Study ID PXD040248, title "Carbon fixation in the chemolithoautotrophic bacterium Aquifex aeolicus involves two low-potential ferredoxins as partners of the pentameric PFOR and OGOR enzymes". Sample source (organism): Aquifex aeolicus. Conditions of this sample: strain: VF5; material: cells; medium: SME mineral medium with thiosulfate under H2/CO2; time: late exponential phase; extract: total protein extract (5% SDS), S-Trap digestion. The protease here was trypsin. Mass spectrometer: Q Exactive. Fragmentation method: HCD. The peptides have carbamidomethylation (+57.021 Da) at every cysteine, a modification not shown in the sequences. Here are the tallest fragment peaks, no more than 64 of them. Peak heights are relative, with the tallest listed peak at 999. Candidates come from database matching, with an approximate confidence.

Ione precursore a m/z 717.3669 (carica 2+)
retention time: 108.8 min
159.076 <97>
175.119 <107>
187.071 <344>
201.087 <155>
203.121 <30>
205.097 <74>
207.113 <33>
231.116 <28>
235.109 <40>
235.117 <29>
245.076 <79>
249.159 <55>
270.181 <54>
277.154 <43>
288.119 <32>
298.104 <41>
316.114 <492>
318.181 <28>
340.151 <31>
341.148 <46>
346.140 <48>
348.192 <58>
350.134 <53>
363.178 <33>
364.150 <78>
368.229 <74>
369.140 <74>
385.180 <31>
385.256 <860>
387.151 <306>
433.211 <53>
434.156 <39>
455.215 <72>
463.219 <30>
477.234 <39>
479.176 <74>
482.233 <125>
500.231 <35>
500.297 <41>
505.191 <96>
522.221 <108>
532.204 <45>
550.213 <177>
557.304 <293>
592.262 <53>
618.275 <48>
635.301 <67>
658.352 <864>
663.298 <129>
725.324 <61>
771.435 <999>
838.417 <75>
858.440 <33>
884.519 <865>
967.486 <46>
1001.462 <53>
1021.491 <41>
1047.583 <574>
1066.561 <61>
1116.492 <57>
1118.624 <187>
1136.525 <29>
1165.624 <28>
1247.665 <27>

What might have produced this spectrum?
ADEAYLITGDPIR
Confidence: 99%
Close rivals: none in contention

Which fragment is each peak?
771.435 (y7), 884.519 (y8), 658.352 (y6), 385.256 (y3), 1047.583 (y9), 316.114 (b3), 187.071 (b2), 387.151 (b4), 557.304 (y5), 1118.624 (y10), 550.213 (b5), 201.087 (int EA), 663.298 (b6), 522.221 (a5), 175.119 (y1), 159.076 (a2), 245.076 (int DE), 364.150 (int EAY), 368.229 (y3-17), 479.176 (int DEAY), 369.140 (b4-18), 635.301 (a6), 348.192 (int AYL), 249.159 (int YL-28), 346.140 (int EAY-18), 532.204 (b5-18), 277.154 (int YL), 298.104 (b3-18), 235.109 (int AY), 477.234 (int EAYL), 207.113 (int AY-28), 288.119 (a3), 1247.665 (y11)

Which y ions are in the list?
y1, y3, y5, y6, y7, y8, y9, y10 and y11.

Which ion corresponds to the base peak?
Ion: y7. m/z: 771.435. Corresponds to the last 7 residues (ITGDPIR), charge 1+.

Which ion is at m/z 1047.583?
m/z 1047.583 corresponds to y9, i.e. the last 9 residues (YLITGDPIR), charge 1+.